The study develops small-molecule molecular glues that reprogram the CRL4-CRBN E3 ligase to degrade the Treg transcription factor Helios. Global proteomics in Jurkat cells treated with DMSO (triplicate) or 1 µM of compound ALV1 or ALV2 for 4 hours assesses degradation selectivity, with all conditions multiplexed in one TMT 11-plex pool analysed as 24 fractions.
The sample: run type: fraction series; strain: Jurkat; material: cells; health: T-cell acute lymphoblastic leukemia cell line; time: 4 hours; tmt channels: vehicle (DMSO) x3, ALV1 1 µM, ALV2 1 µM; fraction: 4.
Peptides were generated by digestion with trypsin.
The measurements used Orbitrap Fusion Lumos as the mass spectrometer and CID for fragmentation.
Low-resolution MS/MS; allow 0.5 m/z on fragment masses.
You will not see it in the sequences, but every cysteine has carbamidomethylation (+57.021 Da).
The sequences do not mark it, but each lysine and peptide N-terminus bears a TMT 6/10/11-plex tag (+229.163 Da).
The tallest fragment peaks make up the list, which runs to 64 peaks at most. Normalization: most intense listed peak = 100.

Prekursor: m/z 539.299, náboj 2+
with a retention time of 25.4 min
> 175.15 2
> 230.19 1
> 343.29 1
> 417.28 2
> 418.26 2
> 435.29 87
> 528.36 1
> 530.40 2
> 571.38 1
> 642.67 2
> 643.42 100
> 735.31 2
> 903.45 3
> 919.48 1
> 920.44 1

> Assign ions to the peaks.
175.15 y1 +R
435.29 y3 +PY
343.29 b1 +L
528.36 b3 +GQ
643.42 b4 +D
903.45 b6 +PY
417.28 y3-H2O

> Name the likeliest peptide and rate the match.
LGQDPYR - 0.98

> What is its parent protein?
Protein SON (SON, P18583), residues 944 to 950.